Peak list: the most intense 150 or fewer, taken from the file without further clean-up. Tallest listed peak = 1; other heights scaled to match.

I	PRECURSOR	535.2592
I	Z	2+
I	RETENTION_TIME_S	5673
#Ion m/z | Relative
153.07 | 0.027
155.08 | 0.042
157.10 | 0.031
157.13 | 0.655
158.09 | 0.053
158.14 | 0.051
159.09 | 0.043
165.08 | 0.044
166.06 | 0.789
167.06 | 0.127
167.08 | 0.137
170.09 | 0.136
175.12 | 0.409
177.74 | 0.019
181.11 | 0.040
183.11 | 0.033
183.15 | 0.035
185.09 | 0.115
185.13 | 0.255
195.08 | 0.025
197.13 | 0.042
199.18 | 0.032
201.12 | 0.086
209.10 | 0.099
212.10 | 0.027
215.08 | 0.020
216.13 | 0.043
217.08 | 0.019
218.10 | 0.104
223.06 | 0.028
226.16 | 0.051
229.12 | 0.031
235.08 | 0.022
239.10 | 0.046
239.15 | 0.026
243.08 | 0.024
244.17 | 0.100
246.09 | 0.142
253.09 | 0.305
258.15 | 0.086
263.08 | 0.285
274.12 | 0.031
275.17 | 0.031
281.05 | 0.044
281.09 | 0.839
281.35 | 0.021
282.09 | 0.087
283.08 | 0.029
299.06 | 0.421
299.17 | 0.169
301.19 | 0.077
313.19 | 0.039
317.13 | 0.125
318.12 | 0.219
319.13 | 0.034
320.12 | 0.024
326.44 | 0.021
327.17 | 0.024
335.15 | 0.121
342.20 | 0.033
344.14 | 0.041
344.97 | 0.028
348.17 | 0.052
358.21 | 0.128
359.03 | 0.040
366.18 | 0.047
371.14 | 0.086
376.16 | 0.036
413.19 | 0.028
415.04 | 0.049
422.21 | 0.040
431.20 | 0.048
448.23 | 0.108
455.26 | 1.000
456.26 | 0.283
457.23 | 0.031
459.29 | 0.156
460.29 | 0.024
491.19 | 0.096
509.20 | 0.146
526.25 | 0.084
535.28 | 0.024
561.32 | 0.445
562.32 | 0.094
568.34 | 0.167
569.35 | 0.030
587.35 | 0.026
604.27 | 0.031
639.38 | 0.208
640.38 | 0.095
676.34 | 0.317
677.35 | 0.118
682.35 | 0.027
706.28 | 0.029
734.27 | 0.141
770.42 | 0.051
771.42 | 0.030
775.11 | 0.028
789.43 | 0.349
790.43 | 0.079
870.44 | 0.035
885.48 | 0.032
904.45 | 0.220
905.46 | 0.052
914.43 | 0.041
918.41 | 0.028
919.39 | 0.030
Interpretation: (fo)-HDLDLIC(cam)R
Assignment confidence: 90%
Modified residues: formylation on the N-terminus and carbamidomethylation on C7
Calculated mass: 1068.5022 Da
Share of listed intensity explained: 46%
Bonds covered: 7 of 7
Neutral mass: 1068.504 Da
Order not fixed by the main ion series: none
Peak labels: y1 at 175.12, y2 at 335.15, y3 at 448.23, y4 at 561.32, y5 at 676.34, y6 at 789.43, y7 at 904.45, b1 at 166.06, b2 at 281.09, b4 at 509.20, y1-NH3 at 158.09, y2-NH3 at 318.12, y3-NH3 at 431.20, b2-H2O at 263.08, b3-H2O at 376.16, b4-H2O at 491.19, b5-H2O at 604.27, a2 at 253.09, a3 at 366.18, p-H2O 2+ at 526.25, int DL-CO at 201.12, int DL at 229.12, int IC(cam) at 274.12, int LDL at 342.20, int DLD at 344.14, int DLDL at 457.23, b2 iso1 at 282.09, y2-NH3 iso1 at 319.13, y4 iso1 at 562.32, y5 iso1 at 677.35, y6 iso1 at 790.43, y7 iso1 at 905.46

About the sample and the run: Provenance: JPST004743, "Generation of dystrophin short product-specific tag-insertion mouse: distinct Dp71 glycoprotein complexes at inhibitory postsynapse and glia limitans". The sample was prepared from Mus musculus. Digestion protease: trypsin. Tandem mass spectra were obtained on Q Exactive by means of HCD fragmentation.